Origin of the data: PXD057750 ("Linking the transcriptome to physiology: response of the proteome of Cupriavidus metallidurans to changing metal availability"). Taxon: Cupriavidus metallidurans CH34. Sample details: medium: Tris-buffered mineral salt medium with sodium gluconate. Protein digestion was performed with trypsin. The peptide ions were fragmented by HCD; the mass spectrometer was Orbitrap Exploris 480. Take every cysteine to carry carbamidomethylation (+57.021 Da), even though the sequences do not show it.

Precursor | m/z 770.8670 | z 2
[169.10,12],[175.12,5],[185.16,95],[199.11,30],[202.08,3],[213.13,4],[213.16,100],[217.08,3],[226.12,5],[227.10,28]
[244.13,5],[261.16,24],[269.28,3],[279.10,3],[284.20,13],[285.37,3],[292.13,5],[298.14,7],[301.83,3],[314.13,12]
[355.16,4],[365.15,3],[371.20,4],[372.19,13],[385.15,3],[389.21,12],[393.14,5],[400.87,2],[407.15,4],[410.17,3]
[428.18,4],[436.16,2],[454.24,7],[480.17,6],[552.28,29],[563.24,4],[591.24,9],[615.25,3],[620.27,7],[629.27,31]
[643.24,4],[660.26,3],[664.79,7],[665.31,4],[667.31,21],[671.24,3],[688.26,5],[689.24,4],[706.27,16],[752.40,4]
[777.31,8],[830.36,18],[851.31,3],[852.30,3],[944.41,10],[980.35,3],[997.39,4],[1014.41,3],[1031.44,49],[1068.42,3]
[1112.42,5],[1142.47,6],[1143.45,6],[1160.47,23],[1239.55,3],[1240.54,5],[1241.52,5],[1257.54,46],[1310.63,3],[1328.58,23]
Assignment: IVAPESNYDYQNK (prob. 99%)
Theoretical neutral mass: 1539.7205 Da | Mass error: -0.7 ppm | Matched intensity: 84% | Bonds covered: 10 of 12 | From protein: D-alanine--D-alanine ligase (ddl, Q1LIM8) | Measured neutral mass: 1539.719 Da | Residues whose order the peaks leave open: I1-V2, N12-K13
Peak assignments:
int AP	169.10
a2	185.16
int PE-CO	199.11
int SN	202.08
b2	213.16
int ES	217.08
int PE	227.10
y2-NH3	244.13
y2	261.16
int YD	279.10
b3	284.20
int YQ	292.13
int APE	298.14
int PES	314.13
y3-H2O	371.20
y3-NH3	372.19
y3	389.21
int DYQ	407.15
int PESN	428.18
int SNYD	480.17
y4	552.28
int PESNY	591.24
y10-H2O++	620.27
y10++	629.27
y11++	664.79
y5	667.31
int PESNYD	706.27
y6	830.36
y7	944.41
y8-NH3	1014.41
y8	1031.44
y9-H2O	1142.47
y9-NH3	1143.45
y9	1160.47
y10	1257.54
y11	1328.58